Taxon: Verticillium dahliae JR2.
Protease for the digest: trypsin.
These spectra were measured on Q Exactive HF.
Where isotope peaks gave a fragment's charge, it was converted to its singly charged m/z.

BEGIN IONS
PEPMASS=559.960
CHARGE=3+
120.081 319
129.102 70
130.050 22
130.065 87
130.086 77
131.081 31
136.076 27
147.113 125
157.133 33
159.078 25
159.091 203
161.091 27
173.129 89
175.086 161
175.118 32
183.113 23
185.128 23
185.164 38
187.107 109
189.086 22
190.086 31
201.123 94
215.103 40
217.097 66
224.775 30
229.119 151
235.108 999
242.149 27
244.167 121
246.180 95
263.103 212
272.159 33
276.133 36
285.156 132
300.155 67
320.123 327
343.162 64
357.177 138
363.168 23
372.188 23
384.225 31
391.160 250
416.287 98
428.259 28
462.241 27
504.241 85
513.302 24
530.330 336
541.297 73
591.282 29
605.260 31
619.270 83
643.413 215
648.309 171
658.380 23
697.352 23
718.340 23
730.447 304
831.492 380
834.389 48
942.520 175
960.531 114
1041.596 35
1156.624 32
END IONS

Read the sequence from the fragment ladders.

Neutral mass 1676.858 Da (precursor m/z 559.960, 3+).

y ions, from the C-terminus, starting at water plus a proton (19.018):
y1 147.113: +128.095 = K
y2 246.180: +99.067 = V
y4 416.287: +170.107 = a gap that fits A + V, or G + L/I (order open)
y5 530.330: +114.043 = N
y6 643.413: +113.083 = L/I
y7 730.447: +87.034 = S
y8 831.492: +101.045 = T
y9 960.531: +129.039 = E
MH+ - last y ion: 717.33 = a gap that this step does not resolve

b ladder as read from the N-terminus, with a proton (1.007) as the base:
b2 263.103: +262.096 = a gap that fits D + F, or M + M (order open)
b3 320.123: +57.020 = G
b4 391.160: +71.037 = A
b5 504.241: +113.081 = L/I
b6 619.270: +115.029 = D
b7 718.340: +99.070 = V

Putting the steps together: <gap 262.096>GALDVETSLN<gap 170.107>VK. This is not a full sequence. Each L may be isoleucine.

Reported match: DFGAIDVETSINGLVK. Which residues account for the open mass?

262.096 = DF (calculated 262.095)
170.107 = GL (calculated 170.106)
The whole peptide comes to 1676.862 Da, against 1676.858 measured.

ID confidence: near certain
Labelled peaks:
mz,ion
147.113,y1
246.180,y2
416.287,y4
530.330,y5
643.413,y6
730.447,y7
831.492,y8
960.531,y9
263.103,b2
320.123,b3
391.160,b4
504.241,b5
619.270,b6
718.340,b7
129.102,y1-H2O
130.086,y1-NH3
513.302,y5-NH3
942.520,y9-H2O
1041.596,y10-H2O
1156.624,y11-H2O
235.108,a2
363.168,a4
157.133,int(AI-CO)
161.091,int(TS-CO)
173.129,int(SI-CO)
183.113,int(SI-H2O)
185.128,int(AI)
187.107,int(DV-CO)
189.086,int(TS)
201.123,int(SI)
215.103,int(DV)
229.119,int(ID)
242.149,int(GAI)
276.133,int(FGA)
285.156,int(ING)
300.155,int(AID)
357.177,int(GAID)
372.188,int(SING)
384.225,int(NGLV)
120.081,imm F